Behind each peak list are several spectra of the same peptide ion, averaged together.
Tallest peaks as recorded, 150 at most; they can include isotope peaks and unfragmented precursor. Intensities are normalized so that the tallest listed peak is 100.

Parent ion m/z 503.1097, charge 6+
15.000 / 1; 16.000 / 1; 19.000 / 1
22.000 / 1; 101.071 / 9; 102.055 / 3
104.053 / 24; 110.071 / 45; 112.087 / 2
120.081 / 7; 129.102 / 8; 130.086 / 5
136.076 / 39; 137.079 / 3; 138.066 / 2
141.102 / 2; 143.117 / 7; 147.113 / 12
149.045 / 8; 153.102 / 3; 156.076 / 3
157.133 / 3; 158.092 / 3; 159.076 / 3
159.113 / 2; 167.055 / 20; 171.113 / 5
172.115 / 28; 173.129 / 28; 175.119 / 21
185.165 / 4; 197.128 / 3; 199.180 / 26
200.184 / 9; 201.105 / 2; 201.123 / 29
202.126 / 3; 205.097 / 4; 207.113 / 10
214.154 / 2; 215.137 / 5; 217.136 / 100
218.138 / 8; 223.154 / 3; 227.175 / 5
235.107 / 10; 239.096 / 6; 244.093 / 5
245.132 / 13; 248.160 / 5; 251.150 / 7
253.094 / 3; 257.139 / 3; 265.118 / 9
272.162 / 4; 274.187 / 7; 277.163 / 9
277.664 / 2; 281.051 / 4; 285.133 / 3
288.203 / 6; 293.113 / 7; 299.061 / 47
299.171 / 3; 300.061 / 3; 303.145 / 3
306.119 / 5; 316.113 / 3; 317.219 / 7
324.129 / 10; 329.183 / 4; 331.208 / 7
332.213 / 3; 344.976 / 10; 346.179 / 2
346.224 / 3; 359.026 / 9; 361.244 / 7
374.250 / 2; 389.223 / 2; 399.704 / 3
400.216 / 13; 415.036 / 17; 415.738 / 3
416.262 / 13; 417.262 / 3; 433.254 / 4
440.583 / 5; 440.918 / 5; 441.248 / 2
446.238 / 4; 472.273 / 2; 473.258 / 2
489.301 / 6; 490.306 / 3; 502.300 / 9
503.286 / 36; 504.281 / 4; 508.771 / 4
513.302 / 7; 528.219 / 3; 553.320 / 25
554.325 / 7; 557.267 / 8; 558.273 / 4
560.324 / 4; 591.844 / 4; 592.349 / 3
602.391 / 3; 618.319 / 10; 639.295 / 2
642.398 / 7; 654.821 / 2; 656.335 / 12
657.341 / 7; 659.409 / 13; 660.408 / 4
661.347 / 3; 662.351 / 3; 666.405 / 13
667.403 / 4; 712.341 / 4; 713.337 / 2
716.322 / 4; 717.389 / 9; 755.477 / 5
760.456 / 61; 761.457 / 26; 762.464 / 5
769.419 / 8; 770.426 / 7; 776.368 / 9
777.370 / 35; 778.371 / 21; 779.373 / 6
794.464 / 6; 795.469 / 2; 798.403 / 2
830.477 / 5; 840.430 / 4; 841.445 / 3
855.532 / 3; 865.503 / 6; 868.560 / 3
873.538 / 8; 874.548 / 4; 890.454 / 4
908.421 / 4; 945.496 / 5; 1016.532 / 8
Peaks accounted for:
- immonium H, 110.071
- y4, 553.320
- y1, 175.119
- y3, 416.262
- y5, 666.405
- y4++, 277.163
- immonium Q, 101.071
- y4 iso1, 554.325
- a2, 143.117
- immonium F, 120.081
- y6, 794.464
- y7, 865.503
- y2, 288.203
- b2, 171.113
- y11+++, 440.583
- y11+++ iso1, 440.918
- y5 iso1, 667.403
- y7++, 433.254
- y10++, 591.844
- y1-NH3, 158.092
- y3 iso1, 417.262
- b2-H2O, 153.102
- immonium E, 102.055
- y10++ iso1, 592.349
- y6-NH3++, 389.223
- y11+++ iso2, 441.248
- y6 iso1, 795.469
- y4++ iso1, 277.664
- immonium R-NH3, 112.087
Suggested sequence: GIDIPTAN[Deamidated]TIIIERADHFGLAQLHQLR - 90%
Elemental formula: C134H217N39O40
Matched intensity: 17%
Cleavages seen: 10 of 26
Taxon: Escherichia coli

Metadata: Sample from Escherichia coli. Fragmented by HCD.